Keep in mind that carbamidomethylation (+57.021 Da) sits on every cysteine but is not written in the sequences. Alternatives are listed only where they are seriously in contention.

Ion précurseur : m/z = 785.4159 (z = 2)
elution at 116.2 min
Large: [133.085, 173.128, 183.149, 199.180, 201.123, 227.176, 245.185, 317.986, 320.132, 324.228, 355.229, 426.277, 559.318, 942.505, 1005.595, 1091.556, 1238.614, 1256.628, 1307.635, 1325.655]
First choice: LIQAIDHNEGFSLI
Estimated confidence: strong
Modified residues: none; Formula: C71H112N18O22; Theoretical neutral mass: 1568.8199 Da; Intensity explained: 60%; Bonds covered: 6 of 13; Observed mass: 1568.817 Da
Annotation: 173.128 [internal-SL-CO], 199.180 [a2], 201.123 [internal-SL], 227.176 [b2], 245.185 [y2], 355.229 [b3], 426.277 [b4], 1091.556 [b10], 1238.614 [b11], 1307.635 [b12-H2O], 1325.655 [b12]

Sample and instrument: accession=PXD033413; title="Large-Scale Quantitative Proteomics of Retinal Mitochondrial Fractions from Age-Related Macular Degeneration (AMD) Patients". Material from Homo sapiens was analysed. Recorded for this sample: material: retinal pigment epithelium, organelle-enriched fraction; clinical group: no AMD (Minnesota Grading System stage 1). The protein sample was treated with trypsin for digestion. Measured on Orbitrap Fusion Lumos.